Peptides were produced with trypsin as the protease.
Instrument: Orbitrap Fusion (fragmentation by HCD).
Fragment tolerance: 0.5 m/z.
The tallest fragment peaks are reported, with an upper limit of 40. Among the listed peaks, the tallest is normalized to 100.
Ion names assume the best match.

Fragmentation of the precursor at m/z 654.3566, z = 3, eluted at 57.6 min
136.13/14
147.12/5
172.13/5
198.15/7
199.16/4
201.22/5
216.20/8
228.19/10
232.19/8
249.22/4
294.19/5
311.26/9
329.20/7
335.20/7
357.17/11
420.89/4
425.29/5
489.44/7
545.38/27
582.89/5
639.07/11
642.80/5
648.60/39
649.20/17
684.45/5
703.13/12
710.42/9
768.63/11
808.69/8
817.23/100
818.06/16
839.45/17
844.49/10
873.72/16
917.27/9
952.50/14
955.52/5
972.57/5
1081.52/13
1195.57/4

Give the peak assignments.
y2 232.19
y5++ 294.19
y6 684.45
y8++ 489.44
y10++ 639.07
y11++ 703.13
y12++ 768.63
y13++ 817.23
y13+++ 545.38
y14++ 873.72
y14+++ 582.89
y15++ 917.27
b2 216.20
b3 329.20
b2-H2O 198.15
b3-H2O 311.26
parent-H2O+++ 648.60

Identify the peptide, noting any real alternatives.
QSLPMQWLHRPLLEGR (confidence 99%)

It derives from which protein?
E3 ubiquitin-protein ligase listerin (LTN1, O94822), residues 959 to 974.

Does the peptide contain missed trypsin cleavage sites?
Count: 0.

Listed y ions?
y2, y5, y6, y8, y10, y11, y12, y13, y14 and y15.

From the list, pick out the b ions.
b2 and b3.